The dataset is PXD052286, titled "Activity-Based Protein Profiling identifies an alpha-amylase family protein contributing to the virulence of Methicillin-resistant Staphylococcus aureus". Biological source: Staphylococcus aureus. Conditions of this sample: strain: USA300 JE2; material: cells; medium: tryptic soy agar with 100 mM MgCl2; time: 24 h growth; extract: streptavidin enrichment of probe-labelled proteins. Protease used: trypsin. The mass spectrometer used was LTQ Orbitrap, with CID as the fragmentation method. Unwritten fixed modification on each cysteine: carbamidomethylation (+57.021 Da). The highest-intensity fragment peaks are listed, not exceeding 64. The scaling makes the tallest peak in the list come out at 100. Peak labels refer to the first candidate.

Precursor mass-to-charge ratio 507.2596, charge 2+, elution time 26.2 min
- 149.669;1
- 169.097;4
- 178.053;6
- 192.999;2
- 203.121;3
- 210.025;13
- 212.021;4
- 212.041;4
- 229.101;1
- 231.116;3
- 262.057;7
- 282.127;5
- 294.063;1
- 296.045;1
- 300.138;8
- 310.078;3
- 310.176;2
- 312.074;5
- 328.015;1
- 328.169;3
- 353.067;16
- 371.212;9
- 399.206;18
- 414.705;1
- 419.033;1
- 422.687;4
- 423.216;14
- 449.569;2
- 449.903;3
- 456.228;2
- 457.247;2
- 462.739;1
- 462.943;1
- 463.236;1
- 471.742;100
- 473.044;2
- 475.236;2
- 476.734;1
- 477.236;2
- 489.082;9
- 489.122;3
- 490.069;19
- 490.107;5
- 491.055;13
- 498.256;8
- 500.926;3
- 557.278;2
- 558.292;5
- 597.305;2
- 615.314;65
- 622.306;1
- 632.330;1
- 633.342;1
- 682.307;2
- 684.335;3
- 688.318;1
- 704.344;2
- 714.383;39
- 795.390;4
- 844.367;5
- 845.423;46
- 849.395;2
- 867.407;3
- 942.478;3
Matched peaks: 310.18 is y2 | 457.25 is y3 | 558.29 is y4 | 615.31 is y5 | 714.38 is y6 | 845.42 is y7 | 423.22 is y7^2 | 942.48 is y8 | 471.74 is y8^2 | 169.10 is b2 | 300.14 is b3 | 399.21 is b4 | 456.23 is b5 | 557.28 is b6 | 704.34 is b7 | 867.41 is b8 | 597.31 is y5-H2O | 414.71 is y7-NH3^2 | 462.74 is y8-H2O^2 | 282.13 is b3-H2O | 849.40 is b8-H2O | 371.21 is a4 | 498.26 is prec-H2O^2 | 203.12 is int MV-CO | 229.10 is int PM | 231.12 is int MV | 328.17 is int PMV | 463.24 is y8-H2O^2 isotope
Assignment: APMVGTFYK
ID confidence: very strong, 99%
Alternatives: -
Mods: none
Chemical formula: C48H72N10O12S
Error: -0.5 ppm
Explained intensity: 70%
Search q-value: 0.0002
Neutral mass: 1012.505 Da
Residues the ladder does not order: none